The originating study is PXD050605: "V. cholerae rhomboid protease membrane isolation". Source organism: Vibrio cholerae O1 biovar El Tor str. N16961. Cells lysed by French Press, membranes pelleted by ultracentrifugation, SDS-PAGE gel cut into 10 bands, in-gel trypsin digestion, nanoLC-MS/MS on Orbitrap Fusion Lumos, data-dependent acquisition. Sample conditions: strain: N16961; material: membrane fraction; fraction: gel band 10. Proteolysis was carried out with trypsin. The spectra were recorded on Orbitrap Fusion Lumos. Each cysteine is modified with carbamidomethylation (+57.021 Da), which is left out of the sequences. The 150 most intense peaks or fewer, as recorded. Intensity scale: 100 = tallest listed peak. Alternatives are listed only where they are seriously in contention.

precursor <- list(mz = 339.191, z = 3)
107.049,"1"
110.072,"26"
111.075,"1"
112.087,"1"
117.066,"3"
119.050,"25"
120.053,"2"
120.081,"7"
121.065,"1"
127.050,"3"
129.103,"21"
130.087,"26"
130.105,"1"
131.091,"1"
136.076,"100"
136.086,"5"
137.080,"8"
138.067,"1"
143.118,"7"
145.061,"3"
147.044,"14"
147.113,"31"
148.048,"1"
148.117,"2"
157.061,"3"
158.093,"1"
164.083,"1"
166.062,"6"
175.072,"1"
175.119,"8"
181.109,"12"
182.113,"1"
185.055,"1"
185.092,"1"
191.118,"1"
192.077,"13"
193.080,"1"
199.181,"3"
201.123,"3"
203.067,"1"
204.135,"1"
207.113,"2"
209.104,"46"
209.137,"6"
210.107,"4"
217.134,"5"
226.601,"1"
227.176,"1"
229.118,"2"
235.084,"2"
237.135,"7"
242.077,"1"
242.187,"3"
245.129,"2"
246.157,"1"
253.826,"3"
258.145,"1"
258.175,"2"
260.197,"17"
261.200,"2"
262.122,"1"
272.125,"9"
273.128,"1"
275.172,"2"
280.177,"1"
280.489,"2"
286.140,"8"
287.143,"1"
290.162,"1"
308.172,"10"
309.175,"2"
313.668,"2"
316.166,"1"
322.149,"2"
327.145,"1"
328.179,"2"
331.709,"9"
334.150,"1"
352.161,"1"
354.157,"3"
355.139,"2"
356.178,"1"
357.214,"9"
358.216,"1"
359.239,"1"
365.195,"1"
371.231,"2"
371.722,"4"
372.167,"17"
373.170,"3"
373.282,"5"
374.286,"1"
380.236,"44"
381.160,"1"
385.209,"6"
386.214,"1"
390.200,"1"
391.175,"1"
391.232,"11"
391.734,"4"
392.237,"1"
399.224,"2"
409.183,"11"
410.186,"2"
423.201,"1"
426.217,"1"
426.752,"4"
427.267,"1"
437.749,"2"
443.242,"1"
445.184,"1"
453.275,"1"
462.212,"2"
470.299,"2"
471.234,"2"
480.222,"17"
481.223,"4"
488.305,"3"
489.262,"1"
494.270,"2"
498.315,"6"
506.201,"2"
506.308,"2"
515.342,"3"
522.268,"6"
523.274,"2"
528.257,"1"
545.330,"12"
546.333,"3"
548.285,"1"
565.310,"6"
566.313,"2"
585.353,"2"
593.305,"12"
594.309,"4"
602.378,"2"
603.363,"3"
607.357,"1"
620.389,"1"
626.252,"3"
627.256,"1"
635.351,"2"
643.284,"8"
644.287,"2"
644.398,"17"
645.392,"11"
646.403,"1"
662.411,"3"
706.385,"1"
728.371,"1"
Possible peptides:
  YAHVGDIIK (very high)
Modifications: none
Formula: C47H74N12O13
Theoretical neutral mass: 1014.5498 Da
Bond coverage: 8 of 8
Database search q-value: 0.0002
Source protein: Large ribosomal subunit protein uL14 (rplN, Q9KNZ4)
Species: Vibrio cholerae
Neutral mass: 1014.551 Da
Peak identities:
147.113	y1
260.197	y2
373.282	y3
488.305	y4
545.330	y5
644.398	y6
391.232	y7(2+)
426.752	y8(2+)
372.167	b3
471.234	b4
528.257	b5
643.284	b6
322.149	b6(2+)
129.103	y1-H2O
130.087	y1-NH3
242.187	y2-H2O
470.299	y4-H2O
354.157	b3-H2O
207.113	a2
443.242	a4
272.125	int. VGD
286.140	int. GDI
308.172	int. AHV
365.195	int. AHVG
385.209	int. VGDI
399.224	int. GDII
409.183	int. HVGD
110.072	H immonium
136.076	Y immonium
111.075	H immonium+i
130.105	y1-H2O+i
131.091	y1-NH3+i
137.080	Y immonium+i
148.117	y1+i
261.200	y2+i
273.128	int. VGD+i
287.143	int. GDI+i
309.175	int. AHV+i
373.170	b3+i
374.286	y3+i
386.214	int. VGDI+i
391.734	y7(2+)+i
392.237	y7(2+)+2i
410.186	int. HVGD+i
546.333	y5+i
644.287	b6+i